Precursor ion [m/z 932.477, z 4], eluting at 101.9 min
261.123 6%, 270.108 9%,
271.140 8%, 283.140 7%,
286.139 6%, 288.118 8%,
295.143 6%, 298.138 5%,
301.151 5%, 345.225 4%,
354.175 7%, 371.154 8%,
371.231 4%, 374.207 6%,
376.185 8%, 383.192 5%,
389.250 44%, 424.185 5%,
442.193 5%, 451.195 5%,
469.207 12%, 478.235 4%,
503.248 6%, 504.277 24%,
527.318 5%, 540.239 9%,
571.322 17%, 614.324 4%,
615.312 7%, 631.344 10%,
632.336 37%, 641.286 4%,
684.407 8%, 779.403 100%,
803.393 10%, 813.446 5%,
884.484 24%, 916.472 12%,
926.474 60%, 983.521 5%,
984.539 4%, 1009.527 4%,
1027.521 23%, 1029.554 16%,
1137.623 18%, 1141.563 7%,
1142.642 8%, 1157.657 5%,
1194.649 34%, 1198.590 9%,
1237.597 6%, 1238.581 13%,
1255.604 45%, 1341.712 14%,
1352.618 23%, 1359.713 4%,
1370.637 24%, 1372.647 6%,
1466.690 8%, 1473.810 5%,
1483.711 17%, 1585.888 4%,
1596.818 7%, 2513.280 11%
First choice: AGAATDATIDSLKPYLEKGDILIDGGNTFFQDTIR - 0.90
Mods: none
Intensity explained: 67%
Bond coverage: 13 of 34
Protein: 6-phosphogluconate dehydrogenase, decarboxylating (gnd, A0A0B6AER6)
Observed mass: 3725.879 Da
Order not fixed by the main ion series: A1-A4, T5-I21, T33-R35
Peaks accounted for:
ion	m/z
y3 +TIR	389.250
y4 +D	504.277
y5 +Q	632.336
y6 +F	779.403
y7 +F	926.474
y8 +T	1027.521
y9 +N	1141.563
y10 +G	1198.590
y11 +G	1255.604
y12 +D	1370.637
y13 +I	1483.711
y14 +L	1596.818
b4	271.140
y5-H2O	614.324
y5-NH3	615.312
y11-H2O	1237.597
y11-NH3	1238.581
y12-H2O	1352.618
y13-NH3	1466.690
b5-H2O	354.175
b6-H2O	469.207
b7-H2O	540.239
b8-H2O	641.286
int(PY)	261.123
int(ATD-H2O)	270.108
int(GDI)	286.139
int(ATD)	288.118
int(FF)	295.143
int(KGD)	301.151
int(LEK)	371.231
int(PYL)	374.207
int(PYLE)	503.248
int(PYLEK)	631.344

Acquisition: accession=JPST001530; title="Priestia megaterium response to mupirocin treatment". The biological material was derived from Priestia megaterium NBRC 15308 = ATCC 14581. Conditions of this sample: strain: NBRC 15308 (ATCC 14581). The digestion used trypsin. MS used: Q Exactive.